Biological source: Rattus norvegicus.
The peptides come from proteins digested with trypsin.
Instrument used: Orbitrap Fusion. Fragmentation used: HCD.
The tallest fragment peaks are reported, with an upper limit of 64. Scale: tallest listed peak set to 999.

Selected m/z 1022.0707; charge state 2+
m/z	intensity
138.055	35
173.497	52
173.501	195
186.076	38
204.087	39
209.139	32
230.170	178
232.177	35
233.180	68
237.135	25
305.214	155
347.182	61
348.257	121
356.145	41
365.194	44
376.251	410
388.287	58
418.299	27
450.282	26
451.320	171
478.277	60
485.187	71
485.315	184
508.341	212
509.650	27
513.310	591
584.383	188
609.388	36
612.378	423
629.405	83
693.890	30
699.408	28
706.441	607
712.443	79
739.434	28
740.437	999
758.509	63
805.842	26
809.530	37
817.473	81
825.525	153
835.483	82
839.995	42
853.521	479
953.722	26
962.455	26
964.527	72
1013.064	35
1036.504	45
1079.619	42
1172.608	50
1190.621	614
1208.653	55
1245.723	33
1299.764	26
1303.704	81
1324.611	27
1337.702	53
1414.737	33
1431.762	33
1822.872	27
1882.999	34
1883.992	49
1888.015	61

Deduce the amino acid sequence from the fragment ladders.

The precursor at m/z 1022.0707, charge 2+, has a neutral mass of 2042.127 Da.

y series, reading in from the C-terminus, initial value water plus a proton (19.018):
y1 451.320: +432.302 = K(+304.21)
y2 508.341: +57.021 = G
y3 609.388: +101.047 = T
y4 706.441: +97.053 = P
y5 835.483: +129.042 = E
y6 964.527: +129.044 = E
y8 1190.621: +226.094 = possibly E + P
y9 1303.704: +113.083 = L/I
y10 1431.762: +128.058 = Q
Subtracting the last y ion from MH+: 611.37 = an unread stretch

b ions, from the N-terminus, starting at a proton (1.007):
b1 376.251: +375.244 = A with the terminal +304.21
b2 513.310: +137.059 = H
b3 612.378: +99.068 = V
b4 740.437: +128.059 = Q
b5 853.521: +113.084 = L/I
b7 1079.619: +226.098 = possibly E + P
b8 1208.653: +129.034 = E
b9 1337.702: +129.049 = E

From these steps alone: [TMTpro]-AHVQL[226.098]EEPTGK[TMTpro]. Each L may be isoleucine.

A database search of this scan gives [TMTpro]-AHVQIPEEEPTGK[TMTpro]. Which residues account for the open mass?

- PE: calculated 226.095, observed 226.098
The whole peptide comes to 2042.129 Da, against 2042.127 measured.

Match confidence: 99%
Interpreted peaks: 209.139: int(HV-CO); 237.135: int(HV); 305.214: tag ion; 348.257: a1+; 356.145: int(PEE); 365.194: int(HVQ); 376.251: b1+; 451.320: y1+; 478.277: int(HVQI); 485.187: int(PEEE); 485.315: a2+; 508.341: y2+; 513.310: b2+; 584.383: a3+; 609.388: y3+; 612.378: b3+; 706.441: y4+; 712.443: a4+; 740.437: b4+; 817.473: y5-H2O+; 825.525: a5+; 835.483: y5+; 853.521: b5+; 964.527: y6+; 1013.064: parent-H2O++; 1079.619: b7+; 1172.608: y8-H2O+; 1190.621: y8+; 1208.653: b8+; 1303.704: y9+; 1337.702: b9+; 1414.737: y10-NH3+; 1431.762: y10+